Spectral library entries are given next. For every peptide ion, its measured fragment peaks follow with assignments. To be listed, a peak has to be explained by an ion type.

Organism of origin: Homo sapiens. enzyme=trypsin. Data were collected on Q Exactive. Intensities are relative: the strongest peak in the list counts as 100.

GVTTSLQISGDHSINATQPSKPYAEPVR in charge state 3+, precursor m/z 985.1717
157.10	11.7 b2
175.12	11.0 y1
185.09	15.6 internal PS
216.13	8.4 internal SK
240.13	9.2 b3-H2O
242.15	6.9 internal LQ
258.14	12.8 b3
313.19	20.2 internal PSK
341.18	20.6 b4-H2O
371.24	29.6 y3
428.21	16.7 b5-H2O
446.22	6.4 b5
541.29	10.4 b6-H2O
559.30	8.7 b6
572.31	26.6 y10++
627.83	8.9 y11-NH3++
687.36	9.9 b7
734.37	7.0 y6
800.45	8.5 b8
831.43	81.1 y7
933.14	6.9 y26+++
933.47	19.7 y26+++ M+1
947.99	27.3 y17++
959.52	6.7 y8
979.50	9.8 parent-NH3+++
1005.49	6.4 y18++
1034.01	21.0 y19++
1046.56	9.2 y9
1068.52	7.6 y20-H2O++
1077.53	62.1 y20++
1125.55	10.8 y21-NH3++
1134.07	40.2 y21++
1143.61	100.0 y10
1189.10	7.8 y22-H2O++
1189.59	25.3 y22-NH3++
1198.11	25.7 y22++
1254.65	17.7 y23++
1271.66	11.2 y11
1298.17	15.4 y24++
1348.68	9.3 y25++
1349.18	18.3 y25++ M+1
1372.73	12.0 y12
1399.19	7.0 y26++
1443.75	7.3 y13
1557.81	15.4 y14
1810.88	7.7 b18
1811.88	13.7 b18 M+1
Estimated confidence: 0.99